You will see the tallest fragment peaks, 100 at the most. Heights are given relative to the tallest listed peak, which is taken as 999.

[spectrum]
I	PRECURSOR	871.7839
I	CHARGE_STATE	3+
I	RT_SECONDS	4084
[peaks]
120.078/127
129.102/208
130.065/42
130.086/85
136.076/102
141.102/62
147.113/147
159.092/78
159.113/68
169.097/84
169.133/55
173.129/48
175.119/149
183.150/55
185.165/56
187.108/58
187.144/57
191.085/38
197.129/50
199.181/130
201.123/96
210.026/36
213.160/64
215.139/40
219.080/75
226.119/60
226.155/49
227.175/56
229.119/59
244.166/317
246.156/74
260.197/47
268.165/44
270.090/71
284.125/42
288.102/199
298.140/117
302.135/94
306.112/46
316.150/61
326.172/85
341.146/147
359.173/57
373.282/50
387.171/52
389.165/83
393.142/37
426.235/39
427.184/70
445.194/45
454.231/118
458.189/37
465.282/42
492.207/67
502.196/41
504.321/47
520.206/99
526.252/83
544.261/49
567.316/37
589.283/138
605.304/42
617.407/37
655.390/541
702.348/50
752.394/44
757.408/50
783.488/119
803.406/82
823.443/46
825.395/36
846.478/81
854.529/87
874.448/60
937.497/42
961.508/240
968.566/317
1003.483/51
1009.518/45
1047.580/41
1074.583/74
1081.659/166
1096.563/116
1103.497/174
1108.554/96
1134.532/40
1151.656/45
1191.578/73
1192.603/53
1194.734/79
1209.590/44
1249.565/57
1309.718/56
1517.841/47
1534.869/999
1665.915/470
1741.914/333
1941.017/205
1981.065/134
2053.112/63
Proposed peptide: MSSVDIDTVMPQDLINAKPAAAAVR
Confidence: high, 99%
Next best: none in contention
Mods: none | Calculated mass: 2612.3302 Da | Bonds covered: 13 of 24 | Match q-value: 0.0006 | Residues whose order the peaks leave open: M1-S2, V4-D5, D7-V9, P11-D13, P19-V24
Interpreted peaks: y1 at 175.119; y7 at 655.390; y8 at 783.488; y9 at 854.529; y10 at 968.566; y11 at 1081.659; y12 at 1194.734; y15 at 1534.869; y16 at 1665.915; y19 at 1981.065; y20^2+ at 1047.580; b2 at 219.080; b3 at 306.112; b5 at 520.206; y15-NH3 at 1517.841; y21-NH3^2+ at 1096.563; b3-H2O at 288.102; b4-H2O at 387.171; b5-H2O at 502.196; a2 at 191.085; int. SVD-H2O at 284.125; int. DTV-H2O at 298.140; int. SVD at 302.135; int. DTV at 316.150; int. PQD at 341.146; int. SSVD at 389.165; int. DIDT at 445.194; int. PQDL at 454.231; int. PQDLI at 567.316

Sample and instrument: Protease used: trypsin. For these measurements the instrument was Q Exactive.